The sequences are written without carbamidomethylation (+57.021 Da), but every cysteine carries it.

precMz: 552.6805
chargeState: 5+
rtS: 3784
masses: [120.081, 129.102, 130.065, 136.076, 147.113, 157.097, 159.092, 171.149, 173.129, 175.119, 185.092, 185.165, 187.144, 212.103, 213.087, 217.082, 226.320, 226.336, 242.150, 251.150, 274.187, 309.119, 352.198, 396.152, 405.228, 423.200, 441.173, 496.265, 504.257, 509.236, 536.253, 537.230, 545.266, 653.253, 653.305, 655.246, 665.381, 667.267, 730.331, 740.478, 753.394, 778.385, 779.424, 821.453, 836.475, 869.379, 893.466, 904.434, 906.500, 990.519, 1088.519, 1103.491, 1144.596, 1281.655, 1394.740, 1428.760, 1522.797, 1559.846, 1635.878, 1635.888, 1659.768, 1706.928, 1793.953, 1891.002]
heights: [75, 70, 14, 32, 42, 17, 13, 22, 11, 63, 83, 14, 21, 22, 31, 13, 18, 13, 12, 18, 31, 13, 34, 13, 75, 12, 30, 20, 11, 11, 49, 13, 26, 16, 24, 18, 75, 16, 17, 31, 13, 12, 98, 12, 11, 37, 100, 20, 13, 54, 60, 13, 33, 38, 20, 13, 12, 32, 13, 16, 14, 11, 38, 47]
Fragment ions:
* 147.11 = y1
* 740.48 = y7
* 1144.60 = y11
* 1281.66 = y12
* 1394.74 = y13
* 1522.80 = y14
* 1635.88 = y15
* 1706.93 = y16
* 1793.95 = y17
* 1891.00 = y18
* 352.20 = b3
* 653.31 = b5
* 869.38 = b7
* 129.10 = y1-H2O
* 753.39 = y14-NH3²⁺
* 187.14 = a2
* 159.09 = W immonium
Plausible peptides: {"TLHWDTDPSALQLHSDSDLGRGPIK": "very high"}
Precursor error: -0.5 ppm
Intensity explained: 27%
Taxon: Rattus norvegicus
Precursor neutral mass: 2758.366 Da
Order not fixed by the main ion series: T1-H3, W4-D5, T6-D7, S15-D18, L19-I24
Apparently also in the isolation window: DPNNLFMVR (2+), giving y1 175.12, b2 213.09, y2 274.19, y3 405.23, b4 441.17, y5 665.38, y6 779.42, y7 893.47, y8 990.52

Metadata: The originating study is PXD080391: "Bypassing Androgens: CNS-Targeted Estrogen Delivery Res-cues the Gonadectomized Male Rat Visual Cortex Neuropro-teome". The sample was sourced from Rattus norvegicus. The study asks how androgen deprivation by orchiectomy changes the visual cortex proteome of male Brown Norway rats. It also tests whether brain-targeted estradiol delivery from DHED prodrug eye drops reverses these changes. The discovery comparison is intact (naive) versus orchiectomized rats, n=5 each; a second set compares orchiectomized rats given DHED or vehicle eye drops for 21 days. The digesting enzyme was trypsin. The mass spectrometer was Orbitrap Exploris 480.